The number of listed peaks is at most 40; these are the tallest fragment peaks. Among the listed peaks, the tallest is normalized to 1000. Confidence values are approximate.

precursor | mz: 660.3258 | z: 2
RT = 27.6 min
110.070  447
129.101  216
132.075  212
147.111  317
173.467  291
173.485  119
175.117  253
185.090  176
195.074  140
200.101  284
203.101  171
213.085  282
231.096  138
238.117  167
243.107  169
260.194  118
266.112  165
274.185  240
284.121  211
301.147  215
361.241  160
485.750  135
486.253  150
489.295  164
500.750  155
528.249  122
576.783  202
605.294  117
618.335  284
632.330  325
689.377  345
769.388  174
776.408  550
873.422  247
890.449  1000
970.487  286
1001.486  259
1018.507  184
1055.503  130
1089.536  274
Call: ETAQNSAEQTIK
How sure: secure, 99%
Close rivals: none
Modified residues: none
Calculated monoisotopic mass: 1318.6365 Da
Bond coverage: 10 of 11
Neutral mass: 1318.637 Da
Explained peaks: 129.101 y1-H2O | 147.111 y1 | 200.101 int(AQ) | 203.101 a2 | 213.085 b2-H2O | 231.096 b2 | 243.107 int(QN) | 260.194 y2 | 284.121 b3-H2O | 301.147 int(TAQ) | 361.241 y3 | 489.295 y4 | 500.750 y9-H2O²⁺ | 618.335 y5 | 689.377 y6 | 776.408 y7 | 873.422 y8-NH3 | 890.449 y8 | 1001.486 y9-NH3 | 1018.507 y9 | 1089.536 y10

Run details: Taxon: Labeo rohita. Sample details: material: intestine tissue; treatment: vehicle (PBS injection); time: 48 hours post infection. Enzyme: trypsin. The instrument was Orbitrap Fusion, and the fragmentation method was HCD.